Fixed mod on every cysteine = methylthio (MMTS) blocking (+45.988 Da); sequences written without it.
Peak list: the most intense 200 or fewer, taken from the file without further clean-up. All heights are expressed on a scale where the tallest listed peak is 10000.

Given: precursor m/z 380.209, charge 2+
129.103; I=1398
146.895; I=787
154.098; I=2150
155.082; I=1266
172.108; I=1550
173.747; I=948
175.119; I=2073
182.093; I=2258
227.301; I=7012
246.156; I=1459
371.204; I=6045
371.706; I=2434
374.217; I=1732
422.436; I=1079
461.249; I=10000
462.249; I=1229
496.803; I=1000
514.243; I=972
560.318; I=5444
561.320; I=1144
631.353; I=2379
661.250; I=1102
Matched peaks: a2 at 172.108; y1 at 175.119; b2-H2O at 182.093; y2 at 246.156; precursor-H2O^2+ at 371.204; precursor-H2O^2+ 13C at 371.706; y3 at 374.217; y4 at 461.249; y4 13C at 462.249; y5 at 560.318; y5 13C at 561.320; y6 at 631.353
Possible peptides:
  QAVSQAR (confidence 99%)
Modified residues: none; Chemical formula: C30H54N12O11; Share of listed intensity explained: 68%; Bonds covered: 6 of 6; Measured neutral mass: 758.403 Da; Order taken from the database: none

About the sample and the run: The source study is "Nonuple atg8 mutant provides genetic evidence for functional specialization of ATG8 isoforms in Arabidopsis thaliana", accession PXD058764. This sample is of Arabidopsis thaliana origin. Conditions of this sample: strain: Col-0; material: seedlings, 7-day-old; extract: streptavidin pull-down of biotinylated proteins, on-bead trypsin digest. Proteolytic enzyme: trypsin. MS2 spectra: HCD, acquired on Orbitrap Exploris 480.